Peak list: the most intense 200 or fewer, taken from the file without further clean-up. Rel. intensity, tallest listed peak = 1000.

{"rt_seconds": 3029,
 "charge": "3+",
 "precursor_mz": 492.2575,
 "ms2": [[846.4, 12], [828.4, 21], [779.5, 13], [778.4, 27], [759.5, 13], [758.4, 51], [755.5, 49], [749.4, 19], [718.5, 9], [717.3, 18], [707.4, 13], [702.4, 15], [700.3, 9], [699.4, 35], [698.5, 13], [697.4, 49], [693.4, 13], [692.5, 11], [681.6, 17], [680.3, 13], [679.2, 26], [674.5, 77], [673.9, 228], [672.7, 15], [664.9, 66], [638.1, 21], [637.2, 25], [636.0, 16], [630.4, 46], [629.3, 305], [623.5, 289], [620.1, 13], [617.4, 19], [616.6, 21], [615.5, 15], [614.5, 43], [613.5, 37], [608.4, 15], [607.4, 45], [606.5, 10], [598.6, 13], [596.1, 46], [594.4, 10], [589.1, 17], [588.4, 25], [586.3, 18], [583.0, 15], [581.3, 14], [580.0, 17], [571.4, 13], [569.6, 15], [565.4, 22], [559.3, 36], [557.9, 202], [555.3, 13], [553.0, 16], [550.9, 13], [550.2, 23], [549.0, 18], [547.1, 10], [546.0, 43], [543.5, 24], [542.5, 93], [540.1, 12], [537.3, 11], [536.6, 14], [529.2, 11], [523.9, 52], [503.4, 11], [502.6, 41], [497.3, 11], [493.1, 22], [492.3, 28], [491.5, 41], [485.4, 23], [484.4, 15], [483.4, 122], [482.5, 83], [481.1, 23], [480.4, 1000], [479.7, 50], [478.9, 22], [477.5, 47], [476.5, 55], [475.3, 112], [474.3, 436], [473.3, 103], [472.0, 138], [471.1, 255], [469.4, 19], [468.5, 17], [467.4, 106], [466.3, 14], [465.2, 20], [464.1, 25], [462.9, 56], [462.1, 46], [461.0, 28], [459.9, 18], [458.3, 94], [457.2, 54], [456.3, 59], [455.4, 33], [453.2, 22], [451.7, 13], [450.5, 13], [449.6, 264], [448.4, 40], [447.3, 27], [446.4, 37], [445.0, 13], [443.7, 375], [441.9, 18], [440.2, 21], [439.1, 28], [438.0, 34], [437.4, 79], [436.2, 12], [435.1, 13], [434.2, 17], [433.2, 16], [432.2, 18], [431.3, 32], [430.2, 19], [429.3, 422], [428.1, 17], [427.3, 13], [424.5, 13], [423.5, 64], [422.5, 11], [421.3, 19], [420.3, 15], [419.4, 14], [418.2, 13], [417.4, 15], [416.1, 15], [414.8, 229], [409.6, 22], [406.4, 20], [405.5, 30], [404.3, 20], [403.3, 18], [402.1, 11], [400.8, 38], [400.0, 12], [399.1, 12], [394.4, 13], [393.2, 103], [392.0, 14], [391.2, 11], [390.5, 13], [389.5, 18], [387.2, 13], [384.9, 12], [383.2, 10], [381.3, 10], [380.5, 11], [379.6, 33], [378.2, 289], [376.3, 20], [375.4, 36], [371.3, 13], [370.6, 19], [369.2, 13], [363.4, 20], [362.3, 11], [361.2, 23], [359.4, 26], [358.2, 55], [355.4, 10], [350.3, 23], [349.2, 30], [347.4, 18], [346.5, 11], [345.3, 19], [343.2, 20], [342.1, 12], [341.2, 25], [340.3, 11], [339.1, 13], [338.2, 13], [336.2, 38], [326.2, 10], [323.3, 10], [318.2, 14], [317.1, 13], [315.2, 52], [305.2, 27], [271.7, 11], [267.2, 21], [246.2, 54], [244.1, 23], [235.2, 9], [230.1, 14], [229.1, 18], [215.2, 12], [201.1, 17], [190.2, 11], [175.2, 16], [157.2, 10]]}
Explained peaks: {"244.1": "y2 +PK", "358.2": "y3 +N", "471.1": "y4 +L", "629.3": "y6 +SA", "758.4": "y7 +E", "557.9": "y10^2+ +DKI", "623.5": "y11^2+ +M", "673.9": "y12^2+ +T", "449.6": "y12^3+", "473.3": "y13^3+ +A", "361.2": "b4", "467.4": "b9^2+", "414.8": "b8-18^2+", "458.3": "b9-18^2+ or b5-18", "630.4": "y6 iso1", "759.5": "y7 iso1"}
Candidates:
* GATMDKIESALNPK [99%]
Modifications: none
Formula: C62H107N17O22S
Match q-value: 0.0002

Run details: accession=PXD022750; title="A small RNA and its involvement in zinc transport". organism=Haloferax volcanii. Experimental condition: strain: H66; genotype: wild type; material: cells; extract: cytosolic fraction; medium: Hv-Ca medium with uracil; time: exponential phase (OD650 0.6-0.74). Digestion protease: trypsin. Acquisition: CID on LTQ Orbitrap Velos. Low-resolution MS/MS; allow 0.5 m/z on fragment masses.